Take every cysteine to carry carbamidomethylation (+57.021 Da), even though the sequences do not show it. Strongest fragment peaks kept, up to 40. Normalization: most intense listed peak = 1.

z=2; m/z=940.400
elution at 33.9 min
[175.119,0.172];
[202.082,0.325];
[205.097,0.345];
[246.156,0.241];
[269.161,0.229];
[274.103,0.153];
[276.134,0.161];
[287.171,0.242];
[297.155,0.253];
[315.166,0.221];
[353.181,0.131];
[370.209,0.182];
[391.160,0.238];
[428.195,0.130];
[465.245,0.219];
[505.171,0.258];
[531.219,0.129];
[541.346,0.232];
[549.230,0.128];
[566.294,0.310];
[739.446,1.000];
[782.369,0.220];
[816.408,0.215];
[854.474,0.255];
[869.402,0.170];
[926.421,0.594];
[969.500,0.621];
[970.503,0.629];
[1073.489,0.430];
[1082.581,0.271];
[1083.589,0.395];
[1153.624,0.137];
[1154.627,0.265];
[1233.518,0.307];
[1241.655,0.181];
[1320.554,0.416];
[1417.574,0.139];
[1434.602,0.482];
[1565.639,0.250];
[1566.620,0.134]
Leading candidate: GGSLMNSCFGSSETGNFK 0.99
Molecular formula: C77H118N22O29S2; Calculated monoisotopic mass: 1878.7876 Da; Bonds covered: 11 of 17; Source protein: Protease B (prtB, Q1D8L5); Species: Myxococcus xanthus; Stretches of unproven order: G1-S3, S12-E13, G15-K18
Labelled peaks:
- b(3), 202.082
- a(4), 287.171
- b(4)-H2O, 297.155
- b(4), 315.166
- b(5)-H2O, 428.195
- y(4), 465.245
- y(5), 566.294
- y(7), 782.369
- y(8), 869.402
- y(9), 926.421
- y(10), 1073.489
- y(11), 1233.518
- y(12), 1320.554
- y(13)-NH3, 1417.574
- y(13), 1434.602
- y(14), 1565.639

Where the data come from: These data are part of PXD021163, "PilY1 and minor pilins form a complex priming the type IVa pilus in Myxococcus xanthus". Source species: Myxococcus xanthus DK 1622. Recorded for this sample: strain: DK1622 derivative. Peptides were produced with trypsin as the protease. MS instrument: Q Exactive.